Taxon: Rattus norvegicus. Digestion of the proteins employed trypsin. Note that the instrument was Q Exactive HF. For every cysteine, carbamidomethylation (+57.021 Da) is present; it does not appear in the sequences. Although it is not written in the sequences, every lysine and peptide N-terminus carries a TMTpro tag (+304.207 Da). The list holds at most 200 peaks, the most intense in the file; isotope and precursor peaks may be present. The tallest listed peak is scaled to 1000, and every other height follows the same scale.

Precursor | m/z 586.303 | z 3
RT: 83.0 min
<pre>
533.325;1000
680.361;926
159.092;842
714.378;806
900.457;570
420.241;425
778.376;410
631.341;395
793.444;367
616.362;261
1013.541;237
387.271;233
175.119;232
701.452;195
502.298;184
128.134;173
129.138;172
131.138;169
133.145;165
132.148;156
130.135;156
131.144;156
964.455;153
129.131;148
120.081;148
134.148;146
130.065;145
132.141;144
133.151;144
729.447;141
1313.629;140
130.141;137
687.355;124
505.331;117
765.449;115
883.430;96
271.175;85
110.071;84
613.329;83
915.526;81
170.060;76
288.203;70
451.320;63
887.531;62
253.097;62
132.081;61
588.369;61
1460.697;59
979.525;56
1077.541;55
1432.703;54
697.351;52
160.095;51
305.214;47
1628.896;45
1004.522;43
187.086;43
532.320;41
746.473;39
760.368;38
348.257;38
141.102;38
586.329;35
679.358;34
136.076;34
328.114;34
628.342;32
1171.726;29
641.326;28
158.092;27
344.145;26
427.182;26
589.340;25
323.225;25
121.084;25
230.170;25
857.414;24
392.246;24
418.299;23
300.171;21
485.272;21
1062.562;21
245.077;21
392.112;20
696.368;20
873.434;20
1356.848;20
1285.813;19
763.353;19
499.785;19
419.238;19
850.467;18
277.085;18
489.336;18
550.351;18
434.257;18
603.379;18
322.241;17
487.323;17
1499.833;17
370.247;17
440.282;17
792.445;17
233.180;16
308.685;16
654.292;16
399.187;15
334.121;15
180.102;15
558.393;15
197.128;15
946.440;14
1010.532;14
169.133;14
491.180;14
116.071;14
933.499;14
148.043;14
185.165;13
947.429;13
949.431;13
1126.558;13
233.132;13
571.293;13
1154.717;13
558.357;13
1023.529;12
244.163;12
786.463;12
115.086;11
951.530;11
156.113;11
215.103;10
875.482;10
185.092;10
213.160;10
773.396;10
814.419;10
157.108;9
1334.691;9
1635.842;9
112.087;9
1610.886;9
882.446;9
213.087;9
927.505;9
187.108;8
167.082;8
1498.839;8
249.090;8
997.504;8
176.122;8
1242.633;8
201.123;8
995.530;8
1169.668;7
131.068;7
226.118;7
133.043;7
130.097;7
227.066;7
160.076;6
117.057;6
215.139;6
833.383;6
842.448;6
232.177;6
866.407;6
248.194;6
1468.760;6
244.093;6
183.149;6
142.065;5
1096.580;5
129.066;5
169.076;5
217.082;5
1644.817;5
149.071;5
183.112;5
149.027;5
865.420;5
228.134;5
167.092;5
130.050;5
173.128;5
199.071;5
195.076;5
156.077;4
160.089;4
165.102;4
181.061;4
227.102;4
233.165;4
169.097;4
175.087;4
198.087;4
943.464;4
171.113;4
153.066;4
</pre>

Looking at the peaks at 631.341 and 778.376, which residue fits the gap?
Delta = 147.035; match: methionine (M) with oxidation (residue mass 147.035).

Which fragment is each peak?
y1 +R at 175.119, y2 +I at 288.203, y3 +V at 387.271, y4 +D at 502.298, y5 +E at 631.341, y6 +M(ox) at 778.376, y7 +W at 964.455, y8 +L at 1077.541, b1 +D at 420.241, b2 +L at 533.325, b3 +M(ox) at 680.361, b4 +L at 793.444, b5 +W at 979.525, b6 +M(ox) at 1126.558, y1-18 at 157.108, y1-17 at 158.092, y2-17 at 271.175, y3-17 at 370.247, y4-17 at 485.272, y5-18 at 613.329, y6-64 at 714.378, y6-18 at 760.368, y7-64 at 900.457, y7-18 at 946.440, y7-17 at 947.429, y8-64 at 1013.541, b3-64 at 616.362, b4-64 at 729.447, b5-64 at 915.526, b6-64 at 1062.562, a1 at 392.246, a2 at 505.331, a4 at 765.449, a5 at 951.530, VI-28 internal at 185.165, DV-28 internal at 187.108, VI internal at 213.160, DV internal at 215.103, ED-28 internal at 217.082, ED-18 internal at 227.066, ED internal at 245.077, M(ox)E-28 internal at 249.090, M(ox)E internal at 277.085, LW internal at 300.171, WM(ox) internal at 334.121, EDV internal at 344.145, M(ox)ED internal at 392.112, M(ox)EDV internal at 491.180, imm. R-17 at 112.087, imm. W at 159.092, tag ion at 305.214, tag reporter at 128.134, tag reporter at 129.131, tag reporter at 129.138, tag reporter at 130.135, tag reporter at 130.141, tag reporter at 131.138, tag reporter at 131.144, tag reporter at 132.141, tag reporter at 132.148, tag reporter at 133.145, tag reporter at 133.151, tag reporter at 134.148, imm. W M+1 at 160.095, y1 M+1 at 176.122

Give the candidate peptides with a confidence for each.
1) DLM(ox)LWM(ox)EDVIR 0.99